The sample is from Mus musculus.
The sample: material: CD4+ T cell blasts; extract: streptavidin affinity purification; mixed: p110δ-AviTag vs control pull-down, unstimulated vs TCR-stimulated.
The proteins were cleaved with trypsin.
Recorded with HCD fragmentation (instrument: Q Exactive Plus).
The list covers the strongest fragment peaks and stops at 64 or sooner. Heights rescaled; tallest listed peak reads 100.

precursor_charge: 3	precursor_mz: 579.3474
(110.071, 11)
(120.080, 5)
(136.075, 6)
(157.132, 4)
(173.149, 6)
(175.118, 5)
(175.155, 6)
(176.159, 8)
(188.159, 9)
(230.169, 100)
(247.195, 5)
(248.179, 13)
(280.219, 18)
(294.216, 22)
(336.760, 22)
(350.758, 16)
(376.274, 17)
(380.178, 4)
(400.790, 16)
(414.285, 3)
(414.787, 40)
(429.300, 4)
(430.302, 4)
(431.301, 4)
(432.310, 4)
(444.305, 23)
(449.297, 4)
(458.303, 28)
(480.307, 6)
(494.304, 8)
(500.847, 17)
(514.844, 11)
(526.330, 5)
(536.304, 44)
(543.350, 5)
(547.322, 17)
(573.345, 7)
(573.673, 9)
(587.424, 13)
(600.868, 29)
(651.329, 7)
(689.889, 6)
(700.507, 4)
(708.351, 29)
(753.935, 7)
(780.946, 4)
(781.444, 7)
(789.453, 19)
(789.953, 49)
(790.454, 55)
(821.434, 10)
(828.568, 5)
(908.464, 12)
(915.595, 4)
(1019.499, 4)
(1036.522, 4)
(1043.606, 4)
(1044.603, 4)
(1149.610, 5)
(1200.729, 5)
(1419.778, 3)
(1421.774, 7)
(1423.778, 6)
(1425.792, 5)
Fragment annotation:
376.274	y1+ +K[TMT6plex]
536.304	y2+ +C[Carbamidomethyl]
651.329	y3+ +D
708.351	y4+ +G
821.434	y5+ +L
908.464	y6+ +S
1036.522	y7+ +Q
1149.610	y8+ +I
587.424	b1+ +[TMT6plex]-K[TMT6plex]
294.216	b1++
700.507	b2+ +I
350.758	b2++
828.568	b3+ +Q
414.787	b3++
915.595	b4+ +S
458.303	b4++
514.844	b5++ +L
543.350	b6++ +G
1200.729	b7+ +D
600.868	b7++
1019.499	y7-NH3+
449.297	b4-H2O++
573.345	parent-H2O+++
573.673	parent-NH3+++
230.169	tag ion
Candidate peptides:
  [TMT6plex]-K[TMT6plex]IQSLGDC[Carbamidomethyl]K[TMT6plex] | 0.99
Error: -3.9 ppm; Intensity explained: 51%; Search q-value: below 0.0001; Taxon: Mus musculus; Order taken from the database: none